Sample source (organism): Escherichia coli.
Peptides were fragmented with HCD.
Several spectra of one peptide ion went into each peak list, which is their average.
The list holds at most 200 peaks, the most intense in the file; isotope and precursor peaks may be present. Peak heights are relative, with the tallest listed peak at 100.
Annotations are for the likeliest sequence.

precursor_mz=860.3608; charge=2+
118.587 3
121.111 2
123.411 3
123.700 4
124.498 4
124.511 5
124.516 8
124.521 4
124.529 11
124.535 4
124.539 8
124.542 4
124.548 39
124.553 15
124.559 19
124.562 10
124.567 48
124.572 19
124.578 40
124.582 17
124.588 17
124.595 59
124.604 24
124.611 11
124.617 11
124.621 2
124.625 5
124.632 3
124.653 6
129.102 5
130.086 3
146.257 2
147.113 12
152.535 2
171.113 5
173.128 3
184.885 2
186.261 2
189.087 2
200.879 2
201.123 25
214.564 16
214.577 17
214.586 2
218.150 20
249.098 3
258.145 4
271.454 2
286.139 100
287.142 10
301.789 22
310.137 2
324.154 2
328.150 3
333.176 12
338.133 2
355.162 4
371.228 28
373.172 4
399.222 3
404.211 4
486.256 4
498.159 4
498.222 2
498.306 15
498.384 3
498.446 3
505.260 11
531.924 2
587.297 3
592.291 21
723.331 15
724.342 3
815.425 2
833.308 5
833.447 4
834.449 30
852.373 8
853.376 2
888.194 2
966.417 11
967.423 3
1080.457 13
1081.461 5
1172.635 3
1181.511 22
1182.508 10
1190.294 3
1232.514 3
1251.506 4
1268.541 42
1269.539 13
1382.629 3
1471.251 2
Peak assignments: y1-H2O = 129.102, y1-NH3 = 130.086, y1 = 147.113, b2 = 171.113, y2-NH3 = 201.123, y2 = 218.150, a3 = 258.145, b3 = 286.139, b3 iso1 = 287.142, y3 = 333.176, a4 = 371.228, internal GDIS = 373.172, b4 = 399.222, y4 = 404.211, b5 = 486.256, y5 = 505.260, y6 = 592.291, y7 = 723.331, y7 iso1 = 724.342, y8 = 852.373, y8 iso1 = 853.376, y9 = 966.417, y9 iso1 = 967.423
Candidates: {"IGDIST[Phospho]SNEMSTADAK": 0.60, "IGDISTS[Phospho]NEMSTADAK": 0.25, "IGDIS[Phospho]TSNEMSTADAK": 0.10}
Positional isomers that this scan does not fully resolve.